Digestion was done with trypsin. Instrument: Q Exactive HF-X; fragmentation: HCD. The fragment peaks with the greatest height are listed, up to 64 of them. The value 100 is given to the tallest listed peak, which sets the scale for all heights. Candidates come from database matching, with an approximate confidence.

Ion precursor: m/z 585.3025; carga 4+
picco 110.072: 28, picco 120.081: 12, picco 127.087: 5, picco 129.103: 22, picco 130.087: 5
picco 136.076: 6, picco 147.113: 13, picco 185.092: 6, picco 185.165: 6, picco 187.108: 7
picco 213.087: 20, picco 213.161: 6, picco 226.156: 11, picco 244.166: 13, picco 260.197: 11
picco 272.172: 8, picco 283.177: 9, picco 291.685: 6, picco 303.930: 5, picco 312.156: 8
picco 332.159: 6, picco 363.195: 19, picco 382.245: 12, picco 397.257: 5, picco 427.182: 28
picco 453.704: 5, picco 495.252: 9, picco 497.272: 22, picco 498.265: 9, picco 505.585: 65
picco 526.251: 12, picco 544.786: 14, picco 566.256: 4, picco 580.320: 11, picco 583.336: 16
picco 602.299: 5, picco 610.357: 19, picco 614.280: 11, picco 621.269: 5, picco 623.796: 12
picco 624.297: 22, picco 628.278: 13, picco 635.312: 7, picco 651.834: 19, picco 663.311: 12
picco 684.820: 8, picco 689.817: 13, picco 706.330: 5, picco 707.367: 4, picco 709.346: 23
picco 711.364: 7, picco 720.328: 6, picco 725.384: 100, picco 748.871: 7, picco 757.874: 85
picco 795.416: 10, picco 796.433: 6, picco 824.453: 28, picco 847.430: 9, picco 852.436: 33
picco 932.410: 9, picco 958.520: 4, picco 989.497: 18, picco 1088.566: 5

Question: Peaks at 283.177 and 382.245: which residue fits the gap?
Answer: The match is valine (V): gap 99.068, residue mass 99.068.

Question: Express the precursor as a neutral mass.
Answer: The expression (m/z − 1.00728) × 4 evaluates to 2337.181 Da.

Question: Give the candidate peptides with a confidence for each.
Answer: GPKVDIDVPDVDVHGPDWHLK (confidence 0.99)

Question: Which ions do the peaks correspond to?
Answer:
| m/z | ion |
|---|---|
| 110.072 | immonium H |
| 127.087 | a2 |
| 129.103 | y1-H2O |
| 130.087 | y1-NH3 |
| 147.113 | y1 |
| 185.092 | int PD-CO |
| 213.087 | int PD |
| 226.156 | int PK |
| 260.197 | y2 |
| 283.177 | b3 |
| 312.156 | int DVP |
| 363.195 | b7^2+ |
| 382.245 | b4 |
| 397.257 | y3 |
| 427.182 | int DVPD |
| 495.252 | y8^2+ |
| 497.272 | b5 |
| 505.585 | y13^3+ |
| 526.251 | int PDVDV |
| 544.786 | y9^2+ |
| 583.336 | y4 |
| 602.299 | y10^2+ |
| 610.357 | b6 |
| 651.834 | y11^2+ |
| 663.311 | int PDVDVH |
| 707.367 | b7-H2O |
| 709.346 | y12^2+ |
| 725.384 | b7 |
| 748.871 | y13-H2O^2+ |
| 757.874 | y13^2+ |
| 795.416 | y6 |
| 824.453 | b8 |
| 852.436 | y7 |
| 989.497 | y8 |
| 1088.566 | y9 |

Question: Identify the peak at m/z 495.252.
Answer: Assignment for m/z 495.252: y8^2+, i.e. the last 8 residues (HGPDWHLK), charge 2+.